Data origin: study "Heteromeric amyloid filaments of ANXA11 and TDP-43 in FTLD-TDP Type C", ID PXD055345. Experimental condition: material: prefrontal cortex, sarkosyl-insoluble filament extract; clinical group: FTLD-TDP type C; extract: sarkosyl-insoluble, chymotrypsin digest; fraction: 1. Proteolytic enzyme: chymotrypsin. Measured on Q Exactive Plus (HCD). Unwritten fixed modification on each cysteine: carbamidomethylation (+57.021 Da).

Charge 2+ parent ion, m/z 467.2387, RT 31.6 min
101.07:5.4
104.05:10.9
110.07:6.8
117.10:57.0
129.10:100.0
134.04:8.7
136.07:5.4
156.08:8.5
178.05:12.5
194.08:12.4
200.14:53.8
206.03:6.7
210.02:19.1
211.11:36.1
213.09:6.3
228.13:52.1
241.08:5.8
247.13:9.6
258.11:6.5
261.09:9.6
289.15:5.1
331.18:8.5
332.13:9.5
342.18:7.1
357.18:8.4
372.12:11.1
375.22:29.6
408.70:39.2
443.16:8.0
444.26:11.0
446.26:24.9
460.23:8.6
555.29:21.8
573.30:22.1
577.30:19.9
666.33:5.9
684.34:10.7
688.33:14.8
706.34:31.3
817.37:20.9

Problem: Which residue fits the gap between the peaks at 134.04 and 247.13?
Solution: Taking the difference yields 113.09, in agreement with leucine or isoleucine (L/I), residue mass 113.08.

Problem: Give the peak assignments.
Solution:
- 134.04: y1+
- 247.13: y2+
- 375.22: y3+
- 446.26: y4+
- 577.30: y5+
- 289.15: y5++
- 706.34: y6+
- 228.13: b2+
- 357.18: b3+
- 688.33: y6-H2O+
- 817.37: y7-NH3+
- 408.70: y7-H2O++
- 211.11: b2-NH3+
- 200.14: a2+
- 258.11: internal QE
- 261.09: internal EM
- 331.18: internal MAK
- 332.13: internal EMA
- 444.26: internal MAKL
- 101.07: Imm-Q
- 104.05: Imm-M

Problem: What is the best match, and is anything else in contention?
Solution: VQEMAKLD
Estimated confidence: firm, 99%